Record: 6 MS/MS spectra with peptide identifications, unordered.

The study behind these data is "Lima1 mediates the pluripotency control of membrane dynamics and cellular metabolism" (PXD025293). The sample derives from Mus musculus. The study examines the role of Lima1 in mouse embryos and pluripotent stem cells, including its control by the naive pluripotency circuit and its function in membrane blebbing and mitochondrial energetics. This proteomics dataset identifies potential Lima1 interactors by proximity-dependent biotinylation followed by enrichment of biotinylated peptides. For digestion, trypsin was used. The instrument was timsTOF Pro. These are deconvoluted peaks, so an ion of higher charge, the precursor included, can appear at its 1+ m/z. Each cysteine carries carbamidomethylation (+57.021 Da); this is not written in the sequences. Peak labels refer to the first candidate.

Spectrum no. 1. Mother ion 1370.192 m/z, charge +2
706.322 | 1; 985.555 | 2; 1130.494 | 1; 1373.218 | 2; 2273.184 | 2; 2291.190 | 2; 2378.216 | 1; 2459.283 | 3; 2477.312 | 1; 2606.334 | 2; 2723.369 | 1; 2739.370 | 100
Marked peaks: 706.32 [y7], 1130.49 [y10], 985.56 [b9], 2291.19 [b20], 2378.22 [b21], 2477.31 [b22], 2606.33 [b23], 2273.18 [b20-H2O], 2459.28 [b22-H2O], 2739.37 [prec]
Rank 1: AVVHTHLLNPEWLVNYFGSLSVED
ID confidence: 0.90

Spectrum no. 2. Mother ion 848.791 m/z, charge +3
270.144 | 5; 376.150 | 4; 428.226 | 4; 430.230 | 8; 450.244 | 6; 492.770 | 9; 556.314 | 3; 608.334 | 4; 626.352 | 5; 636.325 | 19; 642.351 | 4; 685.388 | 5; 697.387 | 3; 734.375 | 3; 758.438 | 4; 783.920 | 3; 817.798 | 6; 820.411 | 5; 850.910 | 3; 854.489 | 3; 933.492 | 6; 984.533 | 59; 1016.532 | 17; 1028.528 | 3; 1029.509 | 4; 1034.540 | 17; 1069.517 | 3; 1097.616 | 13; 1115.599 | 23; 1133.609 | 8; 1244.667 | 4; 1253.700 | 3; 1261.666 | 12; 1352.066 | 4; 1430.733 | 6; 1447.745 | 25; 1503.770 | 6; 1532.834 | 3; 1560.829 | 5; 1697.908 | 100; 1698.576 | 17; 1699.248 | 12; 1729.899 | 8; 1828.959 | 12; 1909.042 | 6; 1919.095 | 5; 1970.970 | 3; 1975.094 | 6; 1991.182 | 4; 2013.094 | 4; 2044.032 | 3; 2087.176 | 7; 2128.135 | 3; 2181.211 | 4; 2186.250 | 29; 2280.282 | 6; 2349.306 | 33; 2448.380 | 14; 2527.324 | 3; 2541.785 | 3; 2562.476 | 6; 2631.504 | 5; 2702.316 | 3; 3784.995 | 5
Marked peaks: 430.23 [y4], 758.44 [y7], 984.53 [y9], 492.77 [y9++], 1097.62 [y10], 642.35 [y11++], 1909.04 [y17], 450.24 [b4], 636.33 [b5], 820.41 [b7], 933.49 [b8], 1034.54 [b9], 1133.61 [b10], 1261.67 [b11], 1447.75 [b12], 1560.83 [b13], 1016.53 [b9-H2O], 1115.60 [b10-H2O], 608.33 [a5], 1532.83 [a13], 428.23 [internal LQW], 626.35 [internal PSLTVQ]
Rank 1: HALQWPSLTVQWLPEVTKPEGK
ID confidence: 0.99

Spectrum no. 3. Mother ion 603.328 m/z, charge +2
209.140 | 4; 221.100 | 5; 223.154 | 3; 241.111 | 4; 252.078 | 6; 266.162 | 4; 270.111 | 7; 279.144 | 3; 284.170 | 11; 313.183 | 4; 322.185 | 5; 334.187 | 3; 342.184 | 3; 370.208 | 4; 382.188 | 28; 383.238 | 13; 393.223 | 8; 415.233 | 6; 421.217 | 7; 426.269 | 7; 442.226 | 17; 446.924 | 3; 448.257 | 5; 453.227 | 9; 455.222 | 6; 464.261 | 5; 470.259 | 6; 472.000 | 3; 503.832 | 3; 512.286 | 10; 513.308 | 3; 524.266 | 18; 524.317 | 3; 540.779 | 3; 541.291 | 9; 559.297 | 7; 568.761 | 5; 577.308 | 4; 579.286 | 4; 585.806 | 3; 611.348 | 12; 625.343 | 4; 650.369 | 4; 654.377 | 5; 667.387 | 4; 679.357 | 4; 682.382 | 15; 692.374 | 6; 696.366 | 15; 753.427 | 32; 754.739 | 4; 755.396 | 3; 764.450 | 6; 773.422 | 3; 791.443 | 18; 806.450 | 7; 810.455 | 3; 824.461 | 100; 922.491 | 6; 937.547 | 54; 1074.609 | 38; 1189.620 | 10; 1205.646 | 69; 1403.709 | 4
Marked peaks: 284.17 [y2], 383.24 [y3], 512.29 [y4], 611.35 [y5], 682.38 [y6], 753.43 [y7], 824.46 [y8], 937.55 [y9], 1074.61 [y10], 382.19 [b3], 453.23 [b4], 524.27 [b5], 922.49 [b9], 266.16 [y2-H2O], 806.45 [y8-H2O], 241.11 [a2], 1205.65 [prec], 322.19 [internal HIA], 393.22 [internal HIAA]
Rank 1: MHIAAAVEVHK
ID confidence: 0.99

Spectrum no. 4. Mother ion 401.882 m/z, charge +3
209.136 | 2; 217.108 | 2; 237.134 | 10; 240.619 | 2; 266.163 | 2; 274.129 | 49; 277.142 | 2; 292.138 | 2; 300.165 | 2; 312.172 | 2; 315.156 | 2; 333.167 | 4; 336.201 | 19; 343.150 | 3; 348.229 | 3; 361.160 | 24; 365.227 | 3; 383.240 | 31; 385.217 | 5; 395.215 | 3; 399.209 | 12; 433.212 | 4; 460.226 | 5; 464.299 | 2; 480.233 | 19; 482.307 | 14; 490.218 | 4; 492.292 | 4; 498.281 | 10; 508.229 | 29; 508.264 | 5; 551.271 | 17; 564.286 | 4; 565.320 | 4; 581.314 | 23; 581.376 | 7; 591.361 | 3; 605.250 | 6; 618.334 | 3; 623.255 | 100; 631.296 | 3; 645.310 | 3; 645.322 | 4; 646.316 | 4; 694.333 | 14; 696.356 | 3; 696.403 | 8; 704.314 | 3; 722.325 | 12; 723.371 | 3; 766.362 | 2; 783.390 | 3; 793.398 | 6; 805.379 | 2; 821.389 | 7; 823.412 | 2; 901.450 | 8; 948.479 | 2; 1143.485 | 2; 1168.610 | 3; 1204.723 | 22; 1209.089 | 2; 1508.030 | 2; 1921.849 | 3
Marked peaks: 383.24 [y3], 482.31 [y4], 581.38 [y5], 696.40 [y6], 292.14 [b3], 361.16 [b4], 508.23 [b5], 623.26 [b6], 722.33 [b7], 821.39 [b8], 365.23 [y3-H2O], 464.30 [y4-H2O], 217.11 [b2-H2O], 274.13 [b3-H2O], 343.15 [b4-H2O], 490.22 [b5-H2O], 605.25 [b6-H2O], 704.31 [b7-H2O], 333.17 [a4], 480.23 [a5], 694.33 [a7], 793.40 [a8], 237.13 [internal VH], 336.20 [internal VVH]
Rank 1: HPGS[Dehydrated]FDVVHVK
ID confidence: 0.85

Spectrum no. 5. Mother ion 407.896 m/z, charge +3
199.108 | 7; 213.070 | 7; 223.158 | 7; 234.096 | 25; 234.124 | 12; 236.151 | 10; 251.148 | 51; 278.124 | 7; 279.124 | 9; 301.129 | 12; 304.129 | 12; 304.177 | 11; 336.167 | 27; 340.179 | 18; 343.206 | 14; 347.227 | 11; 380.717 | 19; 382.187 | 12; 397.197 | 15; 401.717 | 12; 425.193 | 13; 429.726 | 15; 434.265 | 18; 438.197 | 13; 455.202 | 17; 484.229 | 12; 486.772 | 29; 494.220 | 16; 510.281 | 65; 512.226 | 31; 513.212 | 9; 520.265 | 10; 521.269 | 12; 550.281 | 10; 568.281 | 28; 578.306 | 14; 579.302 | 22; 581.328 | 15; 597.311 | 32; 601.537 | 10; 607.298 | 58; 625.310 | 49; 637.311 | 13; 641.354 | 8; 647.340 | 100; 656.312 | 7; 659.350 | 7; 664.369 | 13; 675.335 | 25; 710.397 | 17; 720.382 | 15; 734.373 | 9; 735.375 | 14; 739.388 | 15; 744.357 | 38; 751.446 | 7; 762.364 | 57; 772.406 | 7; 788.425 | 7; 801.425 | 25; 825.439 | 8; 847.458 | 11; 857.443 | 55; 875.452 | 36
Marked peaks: 347.23 [y3], 434.27 [y4], 581.33 [y5], 664.37 [y6], 801.43 [y7], 429.73 [y8++], 251.15 [b2], 641.35 [b6], 788.43 [b7], 875.45 [b8], 647.34 [y6-NH3], 857.44 [b8-H2O], 223.16 [a2], 847.46 [a8], 278.12 [internal GHT[Dehydrated]], 425.19 [internal GHT[Dehydrated]F], 455.20 [internal HT[Dehydrated]FS]
Rank 1: LHLGHT[Dehydrated]FSLSK
ID confidence: 0.90

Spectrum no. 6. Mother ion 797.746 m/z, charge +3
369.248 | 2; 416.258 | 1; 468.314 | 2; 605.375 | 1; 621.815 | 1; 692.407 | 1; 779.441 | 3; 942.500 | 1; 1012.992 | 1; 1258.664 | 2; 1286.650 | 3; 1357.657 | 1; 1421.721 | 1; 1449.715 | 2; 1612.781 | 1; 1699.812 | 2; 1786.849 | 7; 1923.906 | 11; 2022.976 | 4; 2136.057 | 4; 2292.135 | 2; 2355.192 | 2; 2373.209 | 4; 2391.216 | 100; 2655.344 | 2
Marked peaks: 416.26 [y3], 779.44 [y6], 942.50 [y7], 621.82 [y9++], 1786.85 [y16], 1923.91 [y17], 2022.98 [y18], 2136.06 [y19], 2292.14 [y21], 369.25 [b4], 468.31 [b5], 605.38 [b6], 692.41 [b7], 1286.65 [b14], 1449.72 [b15], 1612.78 [b16], 1699.81 [b17], 1258.66 [a14], 1421.72 [a15], 2391.22 [prec]
Rank 1: VGVLVHSGQASGGHYYSYIIQR
ID confidence: 0.99